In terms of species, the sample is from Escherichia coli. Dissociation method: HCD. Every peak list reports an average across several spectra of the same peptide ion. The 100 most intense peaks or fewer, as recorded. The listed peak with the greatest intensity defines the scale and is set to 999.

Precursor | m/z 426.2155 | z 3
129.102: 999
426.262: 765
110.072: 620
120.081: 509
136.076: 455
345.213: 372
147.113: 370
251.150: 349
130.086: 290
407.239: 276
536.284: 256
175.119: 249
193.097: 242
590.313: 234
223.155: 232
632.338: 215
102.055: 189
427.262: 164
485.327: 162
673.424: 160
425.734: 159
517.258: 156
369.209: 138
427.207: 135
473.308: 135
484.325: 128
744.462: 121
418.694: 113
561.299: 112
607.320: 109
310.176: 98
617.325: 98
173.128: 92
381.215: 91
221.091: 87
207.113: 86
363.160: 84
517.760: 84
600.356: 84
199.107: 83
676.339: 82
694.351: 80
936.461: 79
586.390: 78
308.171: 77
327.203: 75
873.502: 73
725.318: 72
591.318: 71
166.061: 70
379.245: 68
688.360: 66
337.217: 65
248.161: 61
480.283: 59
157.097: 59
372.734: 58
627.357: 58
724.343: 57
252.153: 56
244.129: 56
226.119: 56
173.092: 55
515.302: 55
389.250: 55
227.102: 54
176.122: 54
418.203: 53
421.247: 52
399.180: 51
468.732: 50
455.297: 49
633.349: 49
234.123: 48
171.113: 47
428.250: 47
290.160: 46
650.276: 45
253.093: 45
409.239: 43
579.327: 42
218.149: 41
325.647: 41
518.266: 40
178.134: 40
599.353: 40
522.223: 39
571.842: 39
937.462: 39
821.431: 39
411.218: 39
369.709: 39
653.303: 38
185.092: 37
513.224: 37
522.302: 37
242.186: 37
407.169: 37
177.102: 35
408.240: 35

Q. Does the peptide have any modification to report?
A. Modified: yes (deamidation on N4).

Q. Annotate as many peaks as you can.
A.
  147.113 y1+ +K
  310.176 y2+ +Y
  381.215 y3+ +A
  480.283 y4+ +V
  627.357 y5+ +F
  821.431 y7+ +GH
  411.218 y7++
  936.461 y8+ +N[Deamidated]
  468.732 y8++
  517.258 y9++ +P
  244.129 b2+ +KD
  513.224 b5+ +PN[Deamidated]G
  325.647 b6++ +H
  399.180 b7++ +F
  129.102 y1-H2O+
  130.086 y1-NH3+
  226.119 b2-H2O+
  227.102 b2-NH3+
  407.169 internal PN[Deamidated]GH
  653.303 internal PN[Deamidated]GHFV
  110.072 imm(H)
  120.081 imm(F)
  136.076 imm(Y)
  517.760 y9++ M+1
  518.266 y9++ M+2
  937.462 y8+ M+1

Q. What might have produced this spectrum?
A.
  KDPN[Deamidated]GHFVAYK (firm)

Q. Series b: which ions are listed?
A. b2, b5, b6 and b7.

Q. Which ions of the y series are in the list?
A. y1, y2, y3, y4, y5, y7, y8 and y9.

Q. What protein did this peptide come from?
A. Putative dimethyl sulfoxide reductase chain YnfE (ynfE, P77374), residues 614 to 624.